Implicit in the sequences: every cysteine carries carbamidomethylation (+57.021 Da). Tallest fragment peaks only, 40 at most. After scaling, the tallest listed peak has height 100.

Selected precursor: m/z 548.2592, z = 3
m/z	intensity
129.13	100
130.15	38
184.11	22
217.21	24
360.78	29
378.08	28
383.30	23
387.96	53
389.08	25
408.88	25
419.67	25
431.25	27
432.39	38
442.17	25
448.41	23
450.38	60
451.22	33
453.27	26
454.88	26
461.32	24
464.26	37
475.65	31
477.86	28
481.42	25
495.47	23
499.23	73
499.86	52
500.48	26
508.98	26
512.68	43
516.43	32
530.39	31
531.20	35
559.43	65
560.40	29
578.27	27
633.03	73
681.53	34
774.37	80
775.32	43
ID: S(ph)NPFGSAKPVDTQSK (fairly high, 90%)
Modifications: phosphorylation on S1
Calculated monoisotopic mass: 1641.7400 Da
Intensity explained: 39%
From protein: Protein PSP2 (PSP2, P50109)
Position in protein: 238-252
Organism: Saccharomyces cerevisiae
Neutral mass: 1641.756 Da
Order not shown by the fragments: S1-N2, S6-K8, P9-V10, D11-K15
What each peak is:
129.13	100	y1-H2O
130.15	38	?
184.11	22	b2-H3PO4
217.21	24	y2-NH3
360.78	29	?
378.08	28	?
383.30	23	?
387.96	53	y7 2+
389.08	25	?
408.88	25	?
419.67	25	?
431.25	27	?
432.39	38	?
442.17	25	?
448.41	23	?
450.38	60	?
451.22	33	?
453.27	26	?
454.88	26	y13 3+
461.32	24	?
464.26	37	?
475.65	31	?
477.86	28	?
481.42	25	?
495.47	23	?
499.23	73	?
499.86	52	?
500.48	26	?
508.98	26	?
512.68	43	?
516.43	32	?
530.39	31	?
531.20	35	y10 2+
559.43	65	y11 2+
560.40	29	?
578.27	27	y5
633.03	73	y12 2+
681.53	34	y13 2+
774.37	80	y7
775.32	43	y7 13C

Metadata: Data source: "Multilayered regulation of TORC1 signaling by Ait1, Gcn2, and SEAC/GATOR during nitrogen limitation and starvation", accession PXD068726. The sample was sourced from Saccharomyces cerevisiae. Peptides were produced with trypsin as the protease. Spectrometer: Orbitrap Fusion Lumos. Expect fragment mass errors of up to 0.5 m/z.